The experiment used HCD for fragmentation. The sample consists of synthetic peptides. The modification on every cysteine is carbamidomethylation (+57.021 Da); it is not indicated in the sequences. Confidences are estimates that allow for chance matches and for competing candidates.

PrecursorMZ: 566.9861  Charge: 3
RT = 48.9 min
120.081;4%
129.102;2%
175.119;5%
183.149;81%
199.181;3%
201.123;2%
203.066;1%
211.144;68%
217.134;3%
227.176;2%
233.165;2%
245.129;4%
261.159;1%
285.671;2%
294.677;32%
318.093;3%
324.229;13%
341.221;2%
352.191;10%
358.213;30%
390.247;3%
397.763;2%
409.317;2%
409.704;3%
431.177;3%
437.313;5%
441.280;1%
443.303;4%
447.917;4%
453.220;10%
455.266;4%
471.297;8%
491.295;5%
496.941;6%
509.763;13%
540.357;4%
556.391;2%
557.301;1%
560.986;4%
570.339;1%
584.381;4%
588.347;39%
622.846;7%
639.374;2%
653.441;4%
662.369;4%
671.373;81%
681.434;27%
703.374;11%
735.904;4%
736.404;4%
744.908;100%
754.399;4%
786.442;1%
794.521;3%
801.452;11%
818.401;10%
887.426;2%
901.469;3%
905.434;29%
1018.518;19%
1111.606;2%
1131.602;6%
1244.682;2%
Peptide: PIFPLILSDDPTSKR [confident]
PTMs: none
Calculated monoisotopic mass: 1697.9352 Da
Precursor error: +0.7 ppm
Backbone bonds with an ion: 13 of 14
Explained peaks:
120.081;4% imm(F)
129.102;2% ?
175.119;5% y1
183.149;81% a2
199.181;3% internal-LI-CO
201.123;2% internal-LS
203.066;1% internal-SD
211.144;68% b2
217.134;3% internal-FP-CO
227.176;2% internal-LI
233.165;2% internal-IF-CO
245.129;4% internal-FP
261.159;1% internal-IF
285.671;2% y5-H2O(2+)
294.677;32% y5(2+)
318.093;3% internal-SDD
324.229;13% internal-PLI
341.221;2% ?
352.191;10% y6(2+)
358.213;30% b3
390.247;3% y3
397.763;2% ?
409.317;2% ?
409.704;3% y7(2+)
431.177;3% internal-LSDD
437.313;5% internal-PLIL
441.280;1% ?
443.303;4% ?
447.917;4% y12(3+)
453.220;10% y8(2+)
455.266;4% b4
471.297;8% internal-IFPL
491.295;5% y4
496.941;6% y13(3+)
509.763;13% y9(2+)
540.357;4% ?
556.391;2% ?
557.301;1% y10-H2O(2+)
560.986;4% precursor-H2O(3+)
570.339;1% y5-H2O
584.381;4% ?
588.347;39% y5
622.846;7% y11(2+)
639.374;2% internal-PLILSD
653.441;4% a6
662.369;4% y12-H2O(2+)
671.373;81% y12(2+)
681.434;27% b6
703.374;11% y6
735.904;4% y13-H2O(2+)
736.404;4% y13-H2O(2+) iso1
744.908;100% y13(2+)
754.399;4% b14-NH3(2+)
786.442;1% ?
794.521;3% b7
801.452;11% y14(2+)
818.401;10% y7
887.426;2% y8-H2O
901.469;3% ?
905.434;29% y8
1018.518;19% y9
1111.606;2% b10
1131.602;6% y10
1244.682;2% y11